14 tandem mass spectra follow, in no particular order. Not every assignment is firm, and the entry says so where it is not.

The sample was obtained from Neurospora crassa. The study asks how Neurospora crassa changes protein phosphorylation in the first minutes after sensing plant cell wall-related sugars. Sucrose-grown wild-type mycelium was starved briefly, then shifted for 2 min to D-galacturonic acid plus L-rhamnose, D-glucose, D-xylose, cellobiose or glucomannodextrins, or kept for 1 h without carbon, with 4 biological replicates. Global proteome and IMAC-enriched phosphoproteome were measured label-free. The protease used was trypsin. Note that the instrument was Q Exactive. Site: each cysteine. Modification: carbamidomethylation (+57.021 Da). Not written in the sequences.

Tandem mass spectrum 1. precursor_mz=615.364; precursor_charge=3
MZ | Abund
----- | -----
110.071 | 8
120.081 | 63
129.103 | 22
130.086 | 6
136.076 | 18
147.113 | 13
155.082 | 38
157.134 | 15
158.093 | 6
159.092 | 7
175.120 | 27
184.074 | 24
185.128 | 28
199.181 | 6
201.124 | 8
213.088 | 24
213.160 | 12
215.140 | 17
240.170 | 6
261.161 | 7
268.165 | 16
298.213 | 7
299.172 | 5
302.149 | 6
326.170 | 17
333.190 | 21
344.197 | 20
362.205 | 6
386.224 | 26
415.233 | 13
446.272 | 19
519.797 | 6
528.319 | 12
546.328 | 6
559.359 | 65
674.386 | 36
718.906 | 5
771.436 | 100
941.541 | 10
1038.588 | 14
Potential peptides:
1. LALFTLFPGLPDLLTGR, firm
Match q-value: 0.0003
Peaks accounted for: 120.08 F immonium, 155.08 int PG, 157.13 a2, 158.09 y1-NH3, 175.12 y1, 185.13 b2, 213.09 int PD, 215.14 int TL, 261.16 int LF, 268.17 int PGL, 298.21 b3, 302.15 int FPG, 326.17 int LPD, 333.19 y3, 344.20 int LFT-H2O, 362.21 int LFT, 386.22 y7²⁺, 415.23 int LFPG, 446.27 y4, 519.80 y10²⁺, 528.32 b5-H2O, 546.33 b5, 559.36 y5, 674.39 y6, 771.44 y7, 941.54 y9, 1038.59 y10

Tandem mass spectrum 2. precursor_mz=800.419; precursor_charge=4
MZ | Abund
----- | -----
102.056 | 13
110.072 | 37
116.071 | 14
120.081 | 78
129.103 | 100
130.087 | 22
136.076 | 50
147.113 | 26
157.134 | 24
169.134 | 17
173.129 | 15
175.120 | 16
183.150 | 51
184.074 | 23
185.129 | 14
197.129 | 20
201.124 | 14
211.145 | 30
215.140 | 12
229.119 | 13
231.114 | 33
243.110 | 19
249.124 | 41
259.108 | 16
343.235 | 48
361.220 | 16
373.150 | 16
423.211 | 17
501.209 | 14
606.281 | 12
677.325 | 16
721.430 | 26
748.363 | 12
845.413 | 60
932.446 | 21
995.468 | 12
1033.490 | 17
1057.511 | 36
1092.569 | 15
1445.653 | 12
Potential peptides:
1. EFNQVEIKPEM[+15.9949]VGHYLAEFSISYKPVK, tentative
Peaks accounted for: 102.06 a1, 110.07 H immonium, 120.08 F immonium, 129.10 y1-H2O, 130.09 y1-NH3, 136.08 Y immonium, 147.11 y1, 157.13 int LA-CO, 169.13 int PV-CO, 173.13 int SI-CO, 185.13 int LA, 197.13 int PV, 201.12 int SI, 229.12 int VE, 243.11 int NQ, 249.12 a2, 259.11 b2-H2O, 343.24 y3, 361.22 y6²⁺, 373.15 b3-H2O, 501.21 b4-H2O, 721.43 y6, 1057.51 b18-NH3²⁺

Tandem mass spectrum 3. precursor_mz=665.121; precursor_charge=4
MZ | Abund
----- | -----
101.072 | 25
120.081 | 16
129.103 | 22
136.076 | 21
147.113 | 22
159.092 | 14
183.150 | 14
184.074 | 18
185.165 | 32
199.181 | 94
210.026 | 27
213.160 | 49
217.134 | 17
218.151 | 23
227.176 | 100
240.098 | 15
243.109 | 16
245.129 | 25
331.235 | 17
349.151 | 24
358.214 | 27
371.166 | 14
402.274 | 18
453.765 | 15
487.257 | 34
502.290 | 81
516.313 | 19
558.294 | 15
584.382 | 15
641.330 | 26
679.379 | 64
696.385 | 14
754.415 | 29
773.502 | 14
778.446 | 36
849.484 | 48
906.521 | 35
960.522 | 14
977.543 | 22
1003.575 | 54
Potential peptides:
1. LLLPFLEATLAAGNQQQAVYNALAK, good
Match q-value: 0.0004
Peaks accounted for: 101.07 Q immonium, 120.08 F immonium, 129.10 y1-H2O, 136.08 Y immonium, 147.11 y1, 199.18 a2, 217.13 int PF-CO, 218.15 y2, 227.18 b2, 243.11 int NQ, 245.13 int PF, 331.24 y3, 349.15 int YNA, 358.21 int LPF, 371.17 int NQQ, 402.27 y4, 487.26 int PFLE, 516.31 y5, 558.29 int PFLEA, 584.38 b5, 679.38 y6, 778.45 y7, 849.48 y8, 960.52 y9-NH3, 977.54 y9

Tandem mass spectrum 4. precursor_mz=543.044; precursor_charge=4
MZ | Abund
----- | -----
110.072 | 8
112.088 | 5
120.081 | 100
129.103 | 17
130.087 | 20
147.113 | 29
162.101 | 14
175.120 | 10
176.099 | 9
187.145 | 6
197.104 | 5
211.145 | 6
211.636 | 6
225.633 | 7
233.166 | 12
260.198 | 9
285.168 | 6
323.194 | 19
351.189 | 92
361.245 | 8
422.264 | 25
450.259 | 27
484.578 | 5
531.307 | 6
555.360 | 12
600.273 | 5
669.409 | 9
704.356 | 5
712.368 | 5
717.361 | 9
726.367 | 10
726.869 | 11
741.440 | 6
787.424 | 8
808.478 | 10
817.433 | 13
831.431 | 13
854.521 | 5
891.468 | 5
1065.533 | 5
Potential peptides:
1. RGHVFGEEQRPGTPLFTIK, good
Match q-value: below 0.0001
Peaks accounted for: 110.07 H immonium, 112.09 R-NH3 immonium, 120.08 F immonium, 129.10 y1-H2O, 130.09 y1-NH3, 147.11 y1, 176.10 b3²⁺, 197.10 b2-NH3, 211.15 int PL, 225.63 b4²⁺, 260.20 y2, 285.17 int QR, 323.19 a3, 351.19 b3, 361.25 y3, 422.26 a4, 450.26 b4, 484.58 b13³⁺, 717.36 b13-H2O²⁺, 726.37 b13²⁺, 726.87 b13²⁺ 13C, 831.43 b15²⁺

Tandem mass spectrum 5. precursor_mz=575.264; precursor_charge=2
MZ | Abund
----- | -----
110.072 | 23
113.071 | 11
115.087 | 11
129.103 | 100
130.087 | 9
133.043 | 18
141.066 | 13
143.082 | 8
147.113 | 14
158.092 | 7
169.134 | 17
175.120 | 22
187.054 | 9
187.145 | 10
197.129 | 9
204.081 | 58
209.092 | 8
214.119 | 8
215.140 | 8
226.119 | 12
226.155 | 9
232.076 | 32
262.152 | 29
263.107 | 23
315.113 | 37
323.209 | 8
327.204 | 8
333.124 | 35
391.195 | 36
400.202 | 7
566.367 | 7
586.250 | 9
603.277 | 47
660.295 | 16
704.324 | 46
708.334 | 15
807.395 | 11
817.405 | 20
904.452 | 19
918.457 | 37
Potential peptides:
1. CATITPDESR, firm
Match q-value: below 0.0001
Peaks accounted for: 133.04 a1, 158.09 y1-NH3, 175.12 y1, 187.15 int TI-CO, 197.13 int TI-H2O, 204.08 a2, 215.14 int TI, 232.08 b2, 262.15 y2, 315.11 b3-H2O, 333.12 b3, 391.20 y3, 400.20 y7-H2O²⁺, 586.25 y5-NH3, 603.28 y5, 704.32 y6, 817.41 y7, 918.46 y8

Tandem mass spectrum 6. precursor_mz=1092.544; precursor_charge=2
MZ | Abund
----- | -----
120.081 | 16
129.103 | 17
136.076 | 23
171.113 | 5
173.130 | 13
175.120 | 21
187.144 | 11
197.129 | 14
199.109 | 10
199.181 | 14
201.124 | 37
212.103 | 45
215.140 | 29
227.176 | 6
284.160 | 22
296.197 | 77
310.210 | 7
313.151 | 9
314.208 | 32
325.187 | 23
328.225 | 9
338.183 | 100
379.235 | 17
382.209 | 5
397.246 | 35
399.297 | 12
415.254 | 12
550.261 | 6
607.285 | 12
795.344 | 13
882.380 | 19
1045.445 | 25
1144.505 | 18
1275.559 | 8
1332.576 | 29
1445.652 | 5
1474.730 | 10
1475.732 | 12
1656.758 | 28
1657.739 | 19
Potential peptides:
1. ISLITPNIGMVYSGMGPDYR, good
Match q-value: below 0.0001
Peaks accounted for: 136.08 Y immonium, 171.11 int IG, 173.13 a2, 175.12 y1, 187.14 int IT-CO, 197.13 int IT-H2O, 199.11 int TP, 199.18 int LI-CO, 201.12 b2, 212.10 int PN, 215.14 int IT, 227.18 int LI, 296.20 b3-H2O, 313.15 int TPN, 314.21 b3, 325.19 int PNI, 328.23 int LIT, 338.18 y2, 382.21 int PNIG, 415.25 int SLIT, 550.26 y4, 607.29 y5, 795.34 y7, 882.38 y8, 1045.45 y9, 1144.51 y10, 1275.56 y11, 1332.58 y12, 1445.65 y13, 1656.76 y15

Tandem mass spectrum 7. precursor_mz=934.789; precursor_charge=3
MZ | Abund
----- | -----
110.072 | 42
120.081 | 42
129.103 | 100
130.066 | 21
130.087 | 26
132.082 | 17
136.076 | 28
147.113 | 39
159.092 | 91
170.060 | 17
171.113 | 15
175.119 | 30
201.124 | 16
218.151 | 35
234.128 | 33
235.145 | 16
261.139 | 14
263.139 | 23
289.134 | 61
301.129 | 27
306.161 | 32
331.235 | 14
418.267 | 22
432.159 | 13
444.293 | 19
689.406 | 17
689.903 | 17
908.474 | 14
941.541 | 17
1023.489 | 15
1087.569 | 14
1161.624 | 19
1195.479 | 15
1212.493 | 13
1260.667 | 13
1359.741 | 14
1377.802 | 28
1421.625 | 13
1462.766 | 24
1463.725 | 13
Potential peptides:
1. WFDSNYHYVKPTLQDNQTFSLAK, good
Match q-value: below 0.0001
Peaks accounted for: 110.07 H immonium, 120.08 F immonium, 129.10 y1-H2O, 130.09 y1-NH3, 136.08 Y immonium, 147.11 y1, 159.09 W immonium, 201.12 y2-NH3, 218.15 y2, 235.15 int YV-CO, 263.14 int YV, 301.13 int YH, 306.16 a2, 331.24 y3, 418.27 y4, 908.47 y8, 1195.48 b9-NH3, 1462.77 y13

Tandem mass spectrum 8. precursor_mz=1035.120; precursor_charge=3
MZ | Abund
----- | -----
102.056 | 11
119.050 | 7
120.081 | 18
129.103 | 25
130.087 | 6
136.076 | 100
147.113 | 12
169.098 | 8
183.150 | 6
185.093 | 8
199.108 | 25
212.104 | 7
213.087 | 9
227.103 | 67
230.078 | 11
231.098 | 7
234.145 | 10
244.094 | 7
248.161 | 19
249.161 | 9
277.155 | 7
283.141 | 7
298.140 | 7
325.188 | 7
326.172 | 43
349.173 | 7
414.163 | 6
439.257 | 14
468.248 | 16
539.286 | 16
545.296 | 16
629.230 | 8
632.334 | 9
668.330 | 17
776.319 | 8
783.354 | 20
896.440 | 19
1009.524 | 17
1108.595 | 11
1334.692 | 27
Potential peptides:
1. NDTTNT[+79.9663]FCGTTEYLAPEVLLDEAGYTK, speculative
2. NDT[+79.9663]TNTFCGTTEYLAPEVLLDEAGYTK, speculative
3. NDTT[+79.9663]NTFCGTTEYLAPEVLLDEAGYTK, speculative
4. NDTTNTFCGTTEY[+79.9663]LAPEVLLDEAGYTK, speculative
Same sequence; the site is what is uncertain.
Peaks accounted for (top candidate): 102.06 E immonium, 120.08 F immonium, 129.10 y1-H2O, 130.09 y1-NH3, 136.08 Y immonium, 147.11 y1, 169.10 int AP, 199.11 int PE-CO, 213.09 int TE-H2O, 227.10 int PE, 230.08 b2, 231.10 int TE, 248.16 y2, 249.16 int YL-CO, 277.16 int YL, 298.14 int APE, 326.17 int PEV, 414.16 b4-H2O, 439.26 int PEVL, 468.25 y4, 539.29 y5, 668.33 y6, 776.32 b7-H3PO4, 783.35 y7, 896.44 y8, 1009.52 y9, 1108.60 y10, 1334.69 y12

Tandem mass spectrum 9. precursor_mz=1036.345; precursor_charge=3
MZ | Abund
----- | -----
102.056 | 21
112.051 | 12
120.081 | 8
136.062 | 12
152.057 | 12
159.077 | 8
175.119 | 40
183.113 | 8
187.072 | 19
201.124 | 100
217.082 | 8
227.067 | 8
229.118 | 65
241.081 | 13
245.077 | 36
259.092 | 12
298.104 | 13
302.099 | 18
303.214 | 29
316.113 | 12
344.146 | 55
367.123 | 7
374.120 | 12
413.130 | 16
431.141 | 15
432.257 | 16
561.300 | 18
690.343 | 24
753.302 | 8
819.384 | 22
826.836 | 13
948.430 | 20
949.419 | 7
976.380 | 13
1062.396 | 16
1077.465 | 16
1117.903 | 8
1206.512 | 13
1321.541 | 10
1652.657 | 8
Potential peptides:
1. VEDADEEGDDS[+79.9663]DFS[+79.9663]DDEEEEEEEKR, firm
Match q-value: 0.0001
Peaks accounted for: 102.06 E immonium, 120.08 F immonium, 159.08 int DA-CO, 175.12 y1, 187.07 int DA, 201.12 a2, 217.08 int ED-CO, 227.07 int ED-H2O, 229.12 b2, 241.08 int EE-H2O, 245.08 int ED, 259.09 int EE, 298.10 int EDA-H2O, 302.10 int DAD, 303.21 y2, 316.11 int EDA, 344.15 b3, 374.12 int DEE, 431.14 int EDAD, 432.26 y3, 561.30 y4, 690.34 y5, 753.30 y12-H3PO4²⁺, 819.38 y6, 826.84 y13-H3PO4²⁺, 948.43 y7, 1077.47 y8, 1206.51 y9, 1321.54 y10, 1652.66 y13-H3PO4

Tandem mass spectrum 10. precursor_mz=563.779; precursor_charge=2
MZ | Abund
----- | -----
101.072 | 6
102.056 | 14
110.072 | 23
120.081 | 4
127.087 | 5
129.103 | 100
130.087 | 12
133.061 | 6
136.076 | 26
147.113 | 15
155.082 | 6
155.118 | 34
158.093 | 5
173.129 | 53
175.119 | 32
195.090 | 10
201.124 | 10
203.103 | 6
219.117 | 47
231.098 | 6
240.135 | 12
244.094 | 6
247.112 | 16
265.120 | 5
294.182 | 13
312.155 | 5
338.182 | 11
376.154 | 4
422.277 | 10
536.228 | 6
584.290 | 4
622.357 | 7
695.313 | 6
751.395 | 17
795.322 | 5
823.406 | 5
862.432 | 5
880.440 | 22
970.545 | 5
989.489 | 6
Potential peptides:
1. M[+15.9949]VEEAEKFK, firm
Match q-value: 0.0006
Peaks accounted for: 102.06 E immonium, 120.08 F immonium, 129.10 y1-H2O, 130.09 y1-NH3, 147.11 y1, 219.12 a2, 247.11 b2, 294.18 y2, 312.16 b3-CH4SO, 376.15 b3, 422.28 y3, 622.36 y5, 751.40 y6, 862.43 y7-H2O, 880.44 y7

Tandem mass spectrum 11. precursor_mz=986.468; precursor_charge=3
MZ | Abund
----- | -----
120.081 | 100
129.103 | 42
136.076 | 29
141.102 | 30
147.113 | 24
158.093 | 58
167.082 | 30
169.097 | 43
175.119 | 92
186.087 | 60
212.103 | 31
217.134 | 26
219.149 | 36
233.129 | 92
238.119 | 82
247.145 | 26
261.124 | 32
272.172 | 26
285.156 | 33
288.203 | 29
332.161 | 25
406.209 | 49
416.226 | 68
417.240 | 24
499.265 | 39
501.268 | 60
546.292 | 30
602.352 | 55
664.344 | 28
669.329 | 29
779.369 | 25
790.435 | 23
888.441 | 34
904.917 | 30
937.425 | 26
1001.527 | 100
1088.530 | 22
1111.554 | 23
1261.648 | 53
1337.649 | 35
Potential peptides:
1. FVSPFSTTGTPAPAS[+79.9663]PAPYPNTSPSSLAK, speculative
2. FVS[+79.9663]PFSTTGTPAPASPAPYPNTSPSSLAK, speculative
3. FVSPFSTTGT[+79.9663]PAPASPAPYPNTSPSSLAK, speculative
Same sequence; the site is what is uncertain.
Peaks accounted for (top candidate): 120.08 F immonium, 129.10 y1-H2O, 136.08 Y immonium, 147.11 y1, 219.15 a2, 247.15 b2, 332.16 int SPF, 501.27 y10²⁺, 602.35 y6, 790.44 y8, 1001.53 y10, 1261.65 y12

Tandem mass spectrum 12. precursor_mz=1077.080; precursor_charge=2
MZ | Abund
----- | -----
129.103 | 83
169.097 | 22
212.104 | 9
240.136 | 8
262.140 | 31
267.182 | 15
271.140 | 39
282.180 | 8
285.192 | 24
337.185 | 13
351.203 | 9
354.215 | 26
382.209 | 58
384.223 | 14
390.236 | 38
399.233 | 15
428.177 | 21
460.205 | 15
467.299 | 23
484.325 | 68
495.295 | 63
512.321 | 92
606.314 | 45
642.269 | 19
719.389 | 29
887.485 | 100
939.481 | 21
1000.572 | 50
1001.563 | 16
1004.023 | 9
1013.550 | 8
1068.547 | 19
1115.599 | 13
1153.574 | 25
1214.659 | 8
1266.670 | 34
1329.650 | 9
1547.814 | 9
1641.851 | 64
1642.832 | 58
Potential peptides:
1. KGVNLPNTDVDLPALSEKDK, firm
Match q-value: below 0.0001
Peaks accounted for: 129.10 y1-H2O, 169.10 b2-NH3, 212.10 int PN, 262.14 y2, 267.18 b3-H2O, 271.14 int GVN, 282.18 int LPA, 285.19 b3, 382.21 b4-NH3, 384.22 int GVNL, 390.24 y3, 399.23 b4, 428.18 int PNTD, 460.21 int SEKD, 484.33 a5, 495.30 b5-NH3, 512.32 b5, 606.31 y5, 642.27 int PNTDVD, 719.39 y6, 887.49 y8, 939.48 b9, 1000.57 y9, 1004.02 b19²⁺, 1068.55 prec-NH3²⁺, 1115.60 y10, 1153.57 b11, 1214.66 y11, 1266.67 b12, 1547.81 b15, 1641.85 y15

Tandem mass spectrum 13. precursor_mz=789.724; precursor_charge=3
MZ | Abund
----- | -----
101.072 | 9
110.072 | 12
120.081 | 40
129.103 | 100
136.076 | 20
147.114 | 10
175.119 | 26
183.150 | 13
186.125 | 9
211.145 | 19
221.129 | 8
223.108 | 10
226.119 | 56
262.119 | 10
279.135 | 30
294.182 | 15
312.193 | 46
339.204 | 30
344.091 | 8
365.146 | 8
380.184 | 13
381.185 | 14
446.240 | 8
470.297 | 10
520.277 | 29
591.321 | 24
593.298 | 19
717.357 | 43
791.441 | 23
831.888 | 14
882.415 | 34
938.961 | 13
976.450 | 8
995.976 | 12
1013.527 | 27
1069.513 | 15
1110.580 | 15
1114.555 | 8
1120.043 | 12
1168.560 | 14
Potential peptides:
1. KTFNITNDFTPEEEEQIRR, firm
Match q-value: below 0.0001
Peaks accounted for: 101.07 Q immonium, 120.08 F immonium, 175.12 y1, 593.30 y9²⁺, 717.36 y11²⁺, 831.89 y13²⁺, 882.42 y14²⁺, 938.96 y15²⁺, 995.98 y16²⁺, 1069.51 y17²⁺, 1120.04 y18²⁺, 1168.56 y9-NH3

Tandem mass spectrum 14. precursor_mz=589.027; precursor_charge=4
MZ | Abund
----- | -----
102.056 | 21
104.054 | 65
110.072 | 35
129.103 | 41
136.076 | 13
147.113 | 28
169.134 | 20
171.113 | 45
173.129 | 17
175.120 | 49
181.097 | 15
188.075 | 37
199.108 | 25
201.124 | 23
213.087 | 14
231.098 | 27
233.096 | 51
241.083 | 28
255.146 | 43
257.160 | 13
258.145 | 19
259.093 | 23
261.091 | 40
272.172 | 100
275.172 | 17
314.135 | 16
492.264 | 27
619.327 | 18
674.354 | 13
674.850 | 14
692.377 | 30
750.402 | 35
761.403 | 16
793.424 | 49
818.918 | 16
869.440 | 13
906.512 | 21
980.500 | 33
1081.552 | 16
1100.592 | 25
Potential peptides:
1. MEEEPTDGVQHGHITSLSVMR, firm
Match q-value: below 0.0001
Peaks accounted for: 102.06 E immonium, 104.05 M immonium, 110.07 H immonium, 171.11 int PT-CO, 173.13 int SL-CO, 175.12 y1, 181.10 int PT-H2O, 199.11 int PT, 201.12 int SL, 231.10 int EE-CO, 233.10 a2, 241.08 int EE-H2O, 259.09 int EE, 261.09 b2, 314.14 int PTD, 492.26 y4, 619.33 y11²⁺, 674.85 y12-NH3²⁺, 692.38 y6, 761.40 y14²⁺, 793.42 y7, 818.92 y15²⁺, 869.44 y16²⁺, 906.51 y8, 1100.59 y10